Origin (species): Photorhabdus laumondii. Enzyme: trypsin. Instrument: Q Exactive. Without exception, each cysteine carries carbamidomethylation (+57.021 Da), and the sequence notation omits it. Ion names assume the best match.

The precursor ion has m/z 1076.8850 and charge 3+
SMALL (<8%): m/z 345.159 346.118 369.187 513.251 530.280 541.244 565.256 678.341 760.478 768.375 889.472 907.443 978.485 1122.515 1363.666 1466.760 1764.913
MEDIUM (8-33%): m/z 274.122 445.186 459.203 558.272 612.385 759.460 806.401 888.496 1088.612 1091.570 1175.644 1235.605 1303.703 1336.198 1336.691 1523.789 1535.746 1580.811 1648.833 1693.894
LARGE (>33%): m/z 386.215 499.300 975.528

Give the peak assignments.
y4+ at 386.215; y5+ +L at 499.300; y6+ +I at 612.385; y8+ +EF at 888.496; y9+ +S at 975.528; y10+ +I at 1088.612; y11+ +S at 1175.644; y12+ +Q at 1303.703; y13+ +Y at 1466.760; y14+ +G at 1523.789; y15+ +G at 1580.811; y16+ +L at 1693.894; y25++ at 1336.198; b2+ +LC at 274.122; b3+ +A at 345.159; b4+ +N at 459.203; b5+ +V at 558.272; b10+ at 1122.515; b11+ +I at 1235.605; b12+ +Q at 1363.666; b14+ +TA at 1535.746; b14++ at 768.375; b15+ +L at 1648.833; y4-NH3+ at 369.187; b5-NH3+ at 541.244; a5+ at 530.280; int(CAN) at 346.118; int(CANV) at 445.186; int(PMQHA) at 565.256; int(PMQHAI) at 678.341; y25++ M+1 at 1336.691

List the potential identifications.
1. LCANVPMQHAIQTALGGYQSISEFILPGGR - 0.99

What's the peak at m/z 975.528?
mz=975.528; ion=y9+; description=the last 9 residues (SEFILPGGR), charge 1+

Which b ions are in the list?
b2, b3, b4, b5, b10, b11, b12, b14 and b15.

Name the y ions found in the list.
y4, y5, y6, y8, y9, y10, y11, y12, y13, y14, y15, y16 and y25.

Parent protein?
Glutamate-pyruvate aminotransferase AlaA (GPY51_20030, A0A6L9JP42), residues 276 to 305.